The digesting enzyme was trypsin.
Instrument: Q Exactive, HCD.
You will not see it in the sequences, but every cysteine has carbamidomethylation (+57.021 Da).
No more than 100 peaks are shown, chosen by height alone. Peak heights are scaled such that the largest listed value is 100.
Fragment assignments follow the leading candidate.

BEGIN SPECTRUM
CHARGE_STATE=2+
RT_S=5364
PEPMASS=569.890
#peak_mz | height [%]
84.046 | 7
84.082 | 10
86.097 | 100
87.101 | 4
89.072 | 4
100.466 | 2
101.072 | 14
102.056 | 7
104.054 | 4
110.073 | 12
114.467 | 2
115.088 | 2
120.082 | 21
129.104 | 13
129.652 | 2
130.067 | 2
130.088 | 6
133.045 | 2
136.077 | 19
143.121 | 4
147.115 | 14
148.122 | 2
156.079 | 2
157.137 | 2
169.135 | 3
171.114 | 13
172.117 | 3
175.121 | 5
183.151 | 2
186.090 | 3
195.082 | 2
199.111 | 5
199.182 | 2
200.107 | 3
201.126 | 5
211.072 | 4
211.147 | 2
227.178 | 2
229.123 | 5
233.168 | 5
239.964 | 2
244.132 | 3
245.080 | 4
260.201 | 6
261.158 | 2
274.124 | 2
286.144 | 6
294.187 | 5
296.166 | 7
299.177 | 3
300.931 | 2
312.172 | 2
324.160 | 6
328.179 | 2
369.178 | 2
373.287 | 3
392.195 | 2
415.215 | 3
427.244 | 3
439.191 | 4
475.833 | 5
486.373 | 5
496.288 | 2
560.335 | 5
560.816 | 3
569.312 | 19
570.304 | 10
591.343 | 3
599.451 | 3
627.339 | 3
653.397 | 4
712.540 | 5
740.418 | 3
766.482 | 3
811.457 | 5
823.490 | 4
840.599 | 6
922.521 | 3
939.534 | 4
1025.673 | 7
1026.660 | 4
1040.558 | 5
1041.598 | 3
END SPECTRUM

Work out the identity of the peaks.
86.097 = Imm-L/I, 101.072 = Imm-Q, 147.115 = y1, 171.114 = b2, 129.104 = y1-H2O, 84.082 = Imm-K-NH3, 1025.673 = y9, 84.046 = Imm-Q-NH3, 130.088 = y1-NH3, 840.599 = y7, 260.201 = y2, 712.540 = y6, 486.373 = y4, 143.121 = a2, 87.101 = Imm-L/I M+1, 653.397 = b6, 766.482 = b7, 599.451 = y5, 299.177 = b3, 373.287 = y3, 172.117 = b2 M+1

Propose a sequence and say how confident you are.
- IGQQLILIIK [firm]

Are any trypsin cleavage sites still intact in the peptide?
It has none.